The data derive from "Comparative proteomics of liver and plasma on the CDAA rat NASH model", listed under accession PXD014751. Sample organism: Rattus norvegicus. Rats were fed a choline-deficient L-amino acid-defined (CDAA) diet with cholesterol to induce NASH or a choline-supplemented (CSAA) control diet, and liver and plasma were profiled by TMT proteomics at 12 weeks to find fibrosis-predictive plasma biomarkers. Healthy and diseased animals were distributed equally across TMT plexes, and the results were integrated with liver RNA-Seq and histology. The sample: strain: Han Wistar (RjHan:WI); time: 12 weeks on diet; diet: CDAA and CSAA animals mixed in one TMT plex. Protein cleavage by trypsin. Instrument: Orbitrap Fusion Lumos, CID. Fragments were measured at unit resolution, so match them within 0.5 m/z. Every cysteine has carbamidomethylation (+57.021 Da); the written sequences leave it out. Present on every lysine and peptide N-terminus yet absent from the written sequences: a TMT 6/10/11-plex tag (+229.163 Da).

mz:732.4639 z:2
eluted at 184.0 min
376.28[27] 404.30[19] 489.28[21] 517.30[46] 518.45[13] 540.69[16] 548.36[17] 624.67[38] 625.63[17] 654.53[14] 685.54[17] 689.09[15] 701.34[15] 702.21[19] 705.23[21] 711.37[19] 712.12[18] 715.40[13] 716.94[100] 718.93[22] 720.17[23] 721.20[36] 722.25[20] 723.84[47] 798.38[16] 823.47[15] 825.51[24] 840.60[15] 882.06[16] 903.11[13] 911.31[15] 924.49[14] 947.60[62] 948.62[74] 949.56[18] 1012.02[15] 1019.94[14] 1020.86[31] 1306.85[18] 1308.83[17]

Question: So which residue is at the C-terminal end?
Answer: That is lysine (K).

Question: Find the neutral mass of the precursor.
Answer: First m/z − 1.00728, then × 2: 1462.913 Da.

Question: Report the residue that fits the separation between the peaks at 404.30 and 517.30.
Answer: Gap of 113.00 observed, consistent with residue mass 113.08 for leucine or isoleucine (L/I).

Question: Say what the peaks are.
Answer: 947.60 -> y6; 404.30 -> b2 +SS; 517.30 -> b3 +L; 840.60 -> b6 +PII; 489.28 -> a3; 376.28 -> y1 or a2; 723.84 -> precursor-H2O(2+); 518.45 -> b3+i

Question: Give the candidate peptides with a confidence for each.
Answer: SSLPIITFK (confidence 90%)

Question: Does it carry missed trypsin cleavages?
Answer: None were missed.

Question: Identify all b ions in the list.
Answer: b2, b3 and b6.

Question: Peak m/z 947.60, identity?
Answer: That peak, m/z 947.60, is y6: the last 6 residues (PIITFK), charge 1+.